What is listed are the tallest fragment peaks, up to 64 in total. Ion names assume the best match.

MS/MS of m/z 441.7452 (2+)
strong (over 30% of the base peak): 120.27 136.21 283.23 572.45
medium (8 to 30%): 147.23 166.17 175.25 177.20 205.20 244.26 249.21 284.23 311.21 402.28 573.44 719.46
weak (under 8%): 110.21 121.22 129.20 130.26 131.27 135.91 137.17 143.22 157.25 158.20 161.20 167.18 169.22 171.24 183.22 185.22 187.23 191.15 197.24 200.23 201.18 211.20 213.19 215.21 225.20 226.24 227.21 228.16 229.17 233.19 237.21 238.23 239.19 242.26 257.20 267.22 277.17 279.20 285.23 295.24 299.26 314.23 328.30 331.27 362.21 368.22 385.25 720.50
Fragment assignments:
- y(1) +R, 175.25
- y(3) +GV, 331.27
- y(4) +A, 402.28
- y(6) +GI, 572.45
- y(7) +F, 719.46
- b(2) +YF, 311.21
- b(3) +G, 368.22
- y(1)-NH3, 158.20
- y(2)-NH3, 257.20
- y(3)-NH3, 314.23
- y(4)-NH3, 385.25
- a(2), 283.23
- immonium F, 120.27
- y(6) 13C, 573.44
- y(7) 13C, 720.50
Peptide candidates:
1. YFGIAGVR (firm, 99%)
Mods: none; Explained intensity: 39%; Bond coverage: 6 of 7; Protein: Protein disulfide-isomerase (LOC409911, A0A7M7TFL1); Position in protein: 233-240; Organism: Apis mellifera; Peptide ends: one end was not made by the enzyme; Order not fixed by the main ion series: G6-V7

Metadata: The material is from Apis mellifera. Experimental condition: material: hemocytes; extract: cell-surface tryptic shaving peptides. Enzyme used for proteolysis: trypsin. Instrument: Orbitrap Exploris 240; fragmentation: HCD. Fragment masses are of low resolution, good to about 0.5 m/z.